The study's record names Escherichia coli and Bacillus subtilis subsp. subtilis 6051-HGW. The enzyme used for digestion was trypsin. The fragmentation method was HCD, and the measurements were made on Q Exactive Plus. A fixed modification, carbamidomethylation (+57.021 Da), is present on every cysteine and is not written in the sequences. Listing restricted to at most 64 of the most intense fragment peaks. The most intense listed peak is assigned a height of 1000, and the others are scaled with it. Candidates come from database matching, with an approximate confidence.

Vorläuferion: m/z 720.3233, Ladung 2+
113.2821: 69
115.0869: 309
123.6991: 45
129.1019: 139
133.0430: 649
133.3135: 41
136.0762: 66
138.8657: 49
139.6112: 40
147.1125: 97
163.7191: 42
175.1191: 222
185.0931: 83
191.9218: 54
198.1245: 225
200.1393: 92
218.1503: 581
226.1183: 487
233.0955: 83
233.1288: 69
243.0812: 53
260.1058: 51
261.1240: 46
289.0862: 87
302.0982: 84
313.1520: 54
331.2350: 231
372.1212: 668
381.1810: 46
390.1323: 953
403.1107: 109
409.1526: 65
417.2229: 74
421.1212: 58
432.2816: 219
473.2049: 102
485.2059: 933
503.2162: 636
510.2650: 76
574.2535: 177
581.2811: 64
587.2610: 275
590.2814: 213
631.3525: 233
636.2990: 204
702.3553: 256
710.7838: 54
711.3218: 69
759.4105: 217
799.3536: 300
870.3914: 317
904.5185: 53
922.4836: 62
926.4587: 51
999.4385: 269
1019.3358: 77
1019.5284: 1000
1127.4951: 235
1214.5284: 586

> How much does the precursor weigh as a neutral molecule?
Applying (m/z − 1.00728) × 2 yields 1438.632 Da.

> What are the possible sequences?
* EMCPYQTLNQR (0.99)

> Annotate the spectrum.
* 175.12 = y1
* 417.22 = y3
* 631.35 = y5
* 759.41 = y6
* 1019.53 = y8
* 510.27 = y8(2+)
* 590.28 = y9(2+)
* 421.12 = b3
* 581.28 = y9-H2O(2+)
* 243.08 = b2-H2O
* 403.11 = b3-H2O
* 233.10 = a2
* 711.32 = precursor-H2O(2+)
* 133.04 = immonium C(cam)
* 136.08 = immonium Y